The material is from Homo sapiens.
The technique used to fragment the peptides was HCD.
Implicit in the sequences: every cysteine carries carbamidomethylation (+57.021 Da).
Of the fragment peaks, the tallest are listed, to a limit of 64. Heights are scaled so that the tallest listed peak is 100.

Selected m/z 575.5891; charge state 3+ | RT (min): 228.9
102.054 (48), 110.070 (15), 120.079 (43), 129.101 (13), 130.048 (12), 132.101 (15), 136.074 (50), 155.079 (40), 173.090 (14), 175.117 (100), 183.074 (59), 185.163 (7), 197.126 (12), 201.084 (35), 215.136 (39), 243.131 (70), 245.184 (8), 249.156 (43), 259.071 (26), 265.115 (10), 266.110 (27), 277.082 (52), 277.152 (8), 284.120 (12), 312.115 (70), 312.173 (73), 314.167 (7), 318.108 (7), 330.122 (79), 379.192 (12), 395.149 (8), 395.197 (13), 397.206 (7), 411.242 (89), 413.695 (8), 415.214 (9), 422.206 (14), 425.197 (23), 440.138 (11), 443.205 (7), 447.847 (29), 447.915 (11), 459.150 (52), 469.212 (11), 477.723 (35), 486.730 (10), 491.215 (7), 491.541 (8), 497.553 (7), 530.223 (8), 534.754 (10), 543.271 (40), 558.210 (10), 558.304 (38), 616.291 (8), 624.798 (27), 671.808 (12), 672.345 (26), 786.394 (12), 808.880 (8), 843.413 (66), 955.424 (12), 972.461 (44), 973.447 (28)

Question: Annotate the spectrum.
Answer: 175.117 y1, 312.173 y2, 411.242 y3, 558.304 y4, 672.345 y5, 786.394 y6, 843.413 y7, 422.206 y7++, 972.461 y8, 486.730 y8++, 543.271 y9++, 624.798 y10++, 201.084 b2, 413.695 y7-NH3++, 955.424 y8-NH3, 477.723 y8-H2O++, 534.754 y9-NH3++, 616.291 y10-NH3++, 183.074 b2-H2O, 284.120 b3-CH4SO, 459.150 b4-H2O, 102.054 a1, 173.090 a2, 215.136 LE-CO internal, 243.131 LE internal, 249.156 YL-CO internal, 259.071 M[+15.9949]E-H2O internal, 277.082 M[+15.9949]E internal, 277.152 YL internal, 110.070 imm(H), 120.079 imm(F), 136.074 imm(Y)

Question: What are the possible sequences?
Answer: EAM[+15.9949]EYLEGNNFVHR (secure)